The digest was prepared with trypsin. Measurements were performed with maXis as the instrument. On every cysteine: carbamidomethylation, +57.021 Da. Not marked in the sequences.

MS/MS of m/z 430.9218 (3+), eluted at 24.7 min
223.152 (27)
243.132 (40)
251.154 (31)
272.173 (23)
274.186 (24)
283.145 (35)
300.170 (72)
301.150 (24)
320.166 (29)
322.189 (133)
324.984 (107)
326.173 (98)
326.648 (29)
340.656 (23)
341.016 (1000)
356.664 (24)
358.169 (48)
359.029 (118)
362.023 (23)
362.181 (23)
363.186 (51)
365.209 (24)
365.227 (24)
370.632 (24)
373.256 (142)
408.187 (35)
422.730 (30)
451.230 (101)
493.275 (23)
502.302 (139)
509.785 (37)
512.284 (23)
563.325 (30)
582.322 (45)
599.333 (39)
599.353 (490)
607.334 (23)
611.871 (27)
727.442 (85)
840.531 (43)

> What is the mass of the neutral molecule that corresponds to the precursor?
Neutral mass: 1289.744 Da; formula: (m/z − 1.00728) × 3.

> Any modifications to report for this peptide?
No modification to report.

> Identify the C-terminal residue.
Residue: arginine (R).

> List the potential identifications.
AHIEIKPEVVR - near certain, 99%

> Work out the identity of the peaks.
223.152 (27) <n/a>
243.132 (40) <n/a>
251.154 (31) <n/a>
272.173 (23) <n/a>
274.186 (24) <y2>
283.145 (35) <n/a>
300.170 (72) <n/a>
301.150 (24) <n/a>
320.166 (29) <n/a>
322.189 (133) <b3>
324.984 (107) <n/a>
326.173 (98) <internal PEV>
326.648 (29) <n/a>
340.656 (23) <n/a>
341.016 (1000) <n/a>
356.664 (24) <n/a>
358.169 (48) <n/a>
359.029 (118) <n/a>
362.023 (23) <n/a>
362.181 (23) <n/a>
363.186 (51) <n/a>
365.209 (24) <n/a>
365.227 (24) <n/a>
370.632 (24) <n/a>
373.256 (142) <y3>
408.187 (35) <n/a>
422.730 (30) <n/a>
451.230 (101) <b4>
493.275 (23) <internal HIEI>
502.302 (139) <y4>
509.785 (37) <n/a>
512.284 (23) <n/a>
563.325 (30) <n/a>
582.322 (45) <y5-NH3>
599.333 (39) <n/a>
599.353 (490) <y5>
607.334 (23) <n/a>
611.871 (27) <n/a>
727.442 (85) <y6>
840.531 (43) <y7>

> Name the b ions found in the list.
b3 and b4.